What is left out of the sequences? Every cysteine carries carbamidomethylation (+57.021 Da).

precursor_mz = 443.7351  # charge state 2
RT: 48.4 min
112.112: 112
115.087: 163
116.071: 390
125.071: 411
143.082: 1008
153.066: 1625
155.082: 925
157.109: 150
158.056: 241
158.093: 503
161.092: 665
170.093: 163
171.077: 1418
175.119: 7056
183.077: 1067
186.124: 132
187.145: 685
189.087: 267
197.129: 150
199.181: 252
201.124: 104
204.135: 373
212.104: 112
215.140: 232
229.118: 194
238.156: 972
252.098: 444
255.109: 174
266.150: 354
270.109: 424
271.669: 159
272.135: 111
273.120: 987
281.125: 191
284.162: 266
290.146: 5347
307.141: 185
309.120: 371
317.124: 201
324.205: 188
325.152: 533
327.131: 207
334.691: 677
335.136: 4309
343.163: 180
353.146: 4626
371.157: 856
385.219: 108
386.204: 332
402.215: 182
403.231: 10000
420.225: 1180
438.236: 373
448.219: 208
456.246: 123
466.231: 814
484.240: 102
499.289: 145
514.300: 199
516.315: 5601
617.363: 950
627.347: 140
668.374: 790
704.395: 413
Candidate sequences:
  (pyro)-QASTLIDR (99%)
Modifications: cyclisation to pyroglutamate on the N-terminus
Formula: C37H63N11O14
Theoretical neutral mass: 885.4556 Da
Precursor mass error: +0.1 ppm
Bonds covered: 6 of 7
Source protein: Band 4.1-like protein 2 (EPB41L2, O43491)
Annotated peaks: 155.082 -> a2+, 157.109 -> y1-H2O+, 158.093 -> y1-NH3+, 161.092 -> int ST-CO, 171.077 -> int ST-H2O, 175.119 -> y1+, 183.077 -> b2+, 187.145 -> int TL-CO, 189.087 -> int ST, 197.129 -> int TL-H2O, 201.124 -> int ID-CO, 215.140 -> int TL, 229.118 -> int ID, 252.098 -> b3-H2O+, 270.109 -> b3+, 272.135 -> y2-H2O+, 273.120 -> y2-NH3+, 290.146 -> y2+, 343.163 -> a4+, 353.146 -> b4-H2O+, 371.157 -> b4+, 385.219 -> y3-H2O+, 386.204 -> y3-NH3+, 403.231 -> y3+, 456.246 -> a5+, 466.231 -> b5-H2O+, 484.240 -> b5+, 499.289 -> y4-NH3+, 516.315 -> y4+, 617.363 -> y5+, 704.395 -> y6+

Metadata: The sample was taken from Homo sapiens. Proteolysis: trypsin. How were the ions fragmented? By HCD.